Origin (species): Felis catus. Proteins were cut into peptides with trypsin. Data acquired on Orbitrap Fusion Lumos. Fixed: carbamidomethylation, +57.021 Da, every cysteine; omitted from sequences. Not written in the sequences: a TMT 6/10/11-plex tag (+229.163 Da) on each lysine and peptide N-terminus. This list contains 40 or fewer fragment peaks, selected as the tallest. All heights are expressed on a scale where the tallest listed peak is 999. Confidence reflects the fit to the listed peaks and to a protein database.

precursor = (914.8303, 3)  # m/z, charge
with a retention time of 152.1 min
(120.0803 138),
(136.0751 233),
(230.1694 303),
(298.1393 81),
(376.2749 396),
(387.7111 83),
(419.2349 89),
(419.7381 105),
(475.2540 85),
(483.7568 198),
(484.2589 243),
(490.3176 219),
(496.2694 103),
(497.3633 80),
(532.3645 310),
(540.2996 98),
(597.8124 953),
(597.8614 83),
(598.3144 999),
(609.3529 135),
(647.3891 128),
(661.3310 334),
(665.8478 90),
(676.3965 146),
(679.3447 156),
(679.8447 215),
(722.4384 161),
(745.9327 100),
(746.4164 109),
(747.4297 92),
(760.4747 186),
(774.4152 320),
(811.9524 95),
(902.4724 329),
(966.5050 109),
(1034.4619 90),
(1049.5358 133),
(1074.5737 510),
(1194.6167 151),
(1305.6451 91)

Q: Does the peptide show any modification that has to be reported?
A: The answer is no.

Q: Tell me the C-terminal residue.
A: K = lysine.

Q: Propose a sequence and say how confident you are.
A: EHLIDELDYVLVPTEAWNK
Assignment confidence: 99%
Other contenders: none

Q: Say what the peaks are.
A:
- b8(2+) isotope, 598.3144
- b8(2+), 597.8124
- y7, 1074.5737
- y1, 376.2749
- intact tag, 230.1694
- b6(2+) isotope, 484.2589
- Y immonium, 136.0751
- y2, 490.3176
- b9(2+) isotope, 679.8447
- b6(2+), 483.7568
- b4, 722.4384
- b9(2+), 679.3447
- b8, 1194.6167
- y3, 676.3965
- b3, 609.3529
- b6, 966.5050
- b2, 496.2694
- b7(2+), 540.2996
- y4, 747.4297
- b5(2+), 419.2349